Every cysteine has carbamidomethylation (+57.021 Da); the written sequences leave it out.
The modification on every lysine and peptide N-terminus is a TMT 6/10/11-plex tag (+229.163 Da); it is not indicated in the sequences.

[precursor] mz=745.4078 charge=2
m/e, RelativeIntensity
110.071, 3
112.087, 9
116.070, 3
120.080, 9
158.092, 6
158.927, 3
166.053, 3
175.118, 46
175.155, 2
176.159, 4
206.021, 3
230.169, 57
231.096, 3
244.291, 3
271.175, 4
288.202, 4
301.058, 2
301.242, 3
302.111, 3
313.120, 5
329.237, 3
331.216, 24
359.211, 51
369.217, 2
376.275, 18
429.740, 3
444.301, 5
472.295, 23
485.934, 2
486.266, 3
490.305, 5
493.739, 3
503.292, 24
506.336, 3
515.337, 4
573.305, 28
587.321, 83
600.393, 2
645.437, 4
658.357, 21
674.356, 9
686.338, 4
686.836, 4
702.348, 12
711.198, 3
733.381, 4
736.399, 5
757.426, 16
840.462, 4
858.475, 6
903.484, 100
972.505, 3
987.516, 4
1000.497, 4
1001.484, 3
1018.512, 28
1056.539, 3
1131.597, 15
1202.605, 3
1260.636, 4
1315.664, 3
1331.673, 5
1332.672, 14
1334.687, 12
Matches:
1. ELDAVTESQLR (prob. 99%)
Modifications: only the fixed ones
Mass error: +1.6 ppm
Explained intensity: 74%
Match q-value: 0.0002
Observed mass: 1488.801 Da
Order taken from the database: S8-Q9
Fragment ions: 112.087: imm(R-NH3); 158.092: y1-NH3+; 175.118: y1+; 230.169: cleaved tag; 231.096: internal TE; 271.175: y2-NH3+; 288.202: y2+; 331.216: a1+; 359.211: b1+; 444.301: a2+; 472.295: b2+; 486.266: y4-NH3+; 503.292: y4+; 587.321: b3+; 658.357: b4+; 733.381: y6+; 736.399: p-H2O++; 757.426: b5+; 840.462: b6-H2O+; 858.475: b6+; 903.484: y8+; 987.516: b7+; 1000.497: y9-H2O+; 1001.484: y9-NH3+; 1018.512: y9+; 1056.539: b8-H2O+; 1131.597: y10+; 1202.605: b9+

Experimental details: Sampled organism(s): Chlamydomonas reinhardtii. The sample: method: TMT 6-plex, Q Exactive Plus. enzyme=trypsin. These are HCD spectra.